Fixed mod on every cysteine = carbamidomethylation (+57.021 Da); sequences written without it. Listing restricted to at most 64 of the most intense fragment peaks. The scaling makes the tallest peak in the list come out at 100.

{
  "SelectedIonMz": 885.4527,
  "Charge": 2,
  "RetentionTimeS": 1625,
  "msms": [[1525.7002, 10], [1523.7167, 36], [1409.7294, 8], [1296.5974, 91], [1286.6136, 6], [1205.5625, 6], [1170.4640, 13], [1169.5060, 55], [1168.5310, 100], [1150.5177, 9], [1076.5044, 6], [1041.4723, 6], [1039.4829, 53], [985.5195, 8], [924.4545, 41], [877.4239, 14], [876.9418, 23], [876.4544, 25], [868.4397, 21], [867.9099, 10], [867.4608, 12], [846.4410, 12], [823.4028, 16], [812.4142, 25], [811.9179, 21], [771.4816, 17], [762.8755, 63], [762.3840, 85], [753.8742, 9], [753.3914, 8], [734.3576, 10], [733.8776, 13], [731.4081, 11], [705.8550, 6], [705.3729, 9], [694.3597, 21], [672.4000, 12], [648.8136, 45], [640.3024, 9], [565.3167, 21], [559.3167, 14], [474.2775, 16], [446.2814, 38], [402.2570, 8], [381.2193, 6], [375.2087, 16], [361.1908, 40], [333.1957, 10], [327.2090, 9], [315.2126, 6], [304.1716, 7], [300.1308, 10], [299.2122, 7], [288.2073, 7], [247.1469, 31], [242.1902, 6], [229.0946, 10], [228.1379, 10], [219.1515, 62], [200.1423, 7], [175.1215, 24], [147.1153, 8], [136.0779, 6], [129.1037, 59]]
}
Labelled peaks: 175.1215 = y1, 288.2073 = y2, 402.2570 = y3, 565.3167 = y4, 694.3597 = y5, 823.4028 = y6, 924.4545 = y7, 1039.4829 = y8, 1168.5310 = y9, 1296.5974 = y10, 648.8136 = y10++, 1409.7294 = y11, 733.8776 = y12++, 762.3840 = y13++, 811.9179 = y14++, 247.1469 = b2, 304.1716 = b3, 361.1908 = b4, 474.2775 = b5, 731.4081 = b7, 846.4410 = b8, 1205.5625 = b11, 1150.5177 = y9-H2O, 640.3024 = y10-NH3++, 753.8742 = y13-NH3++, 219.1515 = a2, 333.1957 = a4, 446.2814 = a5, 876.4544 = p-H2O++, 876.9418 = p-NH3++, 200.1423 = internal NL-CO, 228.1379 = internal NL, 242.1902 = internal IK, 299.2122 = internal GIK, 327.2090 = internal VGGI, 136.0779 = imm(Y), 812.4142 = y14++ M+1
Proposed peptide: FVGGIKEDTEEYNLR
Reliability: very high
Lower-ranked matches: none
Modifications: none
Elemental formula: C78H120N20O27
Calculated monoisotopic mass: 1768.8632 Da
Mass error: +15.6 ppm
Protein's organism: Homo sapiens

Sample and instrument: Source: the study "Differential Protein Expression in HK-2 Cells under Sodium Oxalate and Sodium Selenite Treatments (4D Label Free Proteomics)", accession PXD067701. Material from Homo sapiens was analysed. Recorded for this sample: strain: HK-2; material: cells; treatment: sodium oxalate. Cleavage enzyme: trypsin. The peptide ions were fragmented by HCD; the mass spectrometer was Q Exactive.